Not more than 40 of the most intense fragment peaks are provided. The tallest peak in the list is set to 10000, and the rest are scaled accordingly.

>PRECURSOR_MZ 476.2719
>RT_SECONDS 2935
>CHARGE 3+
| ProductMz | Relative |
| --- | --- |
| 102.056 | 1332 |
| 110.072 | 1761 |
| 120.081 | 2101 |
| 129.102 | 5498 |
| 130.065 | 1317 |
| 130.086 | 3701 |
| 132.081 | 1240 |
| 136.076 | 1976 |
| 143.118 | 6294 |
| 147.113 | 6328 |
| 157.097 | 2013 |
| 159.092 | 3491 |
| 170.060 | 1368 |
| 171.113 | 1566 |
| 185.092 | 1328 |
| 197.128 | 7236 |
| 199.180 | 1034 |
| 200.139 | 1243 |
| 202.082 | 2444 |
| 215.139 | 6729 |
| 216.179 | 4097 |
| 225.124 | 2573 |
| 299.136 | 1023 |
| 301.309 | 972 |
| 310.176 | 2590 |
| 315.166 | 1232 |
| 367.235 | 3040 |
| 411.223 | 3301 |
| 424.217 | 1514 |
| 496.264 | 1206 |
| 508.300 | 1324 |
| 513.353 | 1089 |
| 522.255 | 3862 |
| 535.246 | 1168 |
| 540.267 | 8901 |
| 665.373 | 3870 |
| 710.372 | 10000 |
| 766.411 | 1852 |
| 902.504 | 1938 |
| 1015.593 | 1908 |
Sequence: PSNILVNSRGEIK
Conf.: 0.80
Next best: PSNILLDRSGNIK (confidence 0.10)
More than one sequence is compatible with the scan.
Precursor neutral mass: 1425.794 Da
Fragment annotation (top candidate):
147.11 → y1
902.50 → y8
1015.59 → y9
508.30 → y9^2
665.37 → y12^2
185.09 → b2
299.14 → b3
129.10 → y1-18
130.09 → y1-17
157.10 → a2
102.06 → imm(E)

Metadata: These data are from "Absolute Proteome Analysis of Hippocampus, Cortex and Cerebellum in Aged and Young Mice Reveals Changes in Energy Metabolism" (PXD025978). Species of origin: Mus musculus. The sample: strain: C57BL/10J; extract: SDS lysate, MED FASP LysC and trypsin digest. The protease used was trypsin. The fragmentation method was HCD, and the measurements were made on Q Exactive HF.